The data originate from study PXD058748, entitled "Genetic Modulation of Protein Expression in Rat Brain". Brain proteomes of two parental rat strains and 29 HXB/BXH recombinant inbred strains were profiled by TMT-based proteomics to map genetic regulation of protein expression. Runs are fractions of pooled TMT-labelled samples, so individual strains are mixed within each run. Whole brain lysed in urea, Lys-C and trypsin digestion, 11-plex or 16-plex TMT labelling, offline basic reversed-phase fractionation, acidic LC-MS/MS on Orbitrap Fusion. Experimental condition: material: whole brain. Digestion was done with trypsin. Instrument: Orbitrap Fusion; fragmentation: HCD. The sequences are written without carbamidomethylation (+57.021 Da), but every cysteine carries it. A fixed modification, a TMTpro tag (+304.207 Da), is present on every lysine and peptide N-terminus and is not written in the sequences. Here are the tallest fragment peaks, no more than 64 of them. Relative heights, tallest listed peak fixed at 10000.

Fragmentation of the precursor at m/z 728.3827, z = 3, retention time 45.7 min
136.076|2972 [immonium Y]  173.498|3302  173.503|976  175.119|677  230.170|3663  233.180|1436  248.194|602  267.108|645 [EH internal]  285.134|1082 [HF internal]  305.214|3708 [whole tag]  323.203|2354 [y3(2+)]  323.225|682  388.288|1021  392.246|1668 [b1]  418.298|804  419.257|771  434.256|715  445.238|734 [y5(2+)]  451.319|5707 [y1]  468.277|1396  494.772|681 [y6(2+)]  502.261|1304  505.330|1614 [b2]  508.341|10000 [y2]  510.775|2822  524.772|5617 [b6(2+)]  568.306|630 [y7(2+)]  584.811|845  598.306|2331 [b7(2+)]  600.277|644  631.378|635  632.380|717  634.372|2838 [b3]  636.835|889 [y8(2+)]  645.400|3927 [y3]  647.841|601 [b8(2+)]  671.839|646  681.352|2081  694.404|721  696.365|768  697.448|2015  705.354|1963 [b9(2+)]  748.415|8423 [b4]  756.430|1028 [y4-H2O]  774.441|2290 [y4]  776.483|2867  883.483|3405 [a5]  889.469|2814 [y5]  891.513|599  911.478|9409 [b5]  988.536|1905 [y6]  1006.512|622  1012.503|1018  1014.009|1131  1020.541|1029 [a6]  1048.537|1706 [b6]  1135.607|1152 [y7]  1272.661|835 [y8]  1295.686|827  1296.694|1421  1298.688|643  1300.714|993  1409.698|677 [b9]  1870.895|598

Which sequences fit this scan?
SLENYHFVDEHGK (0.99)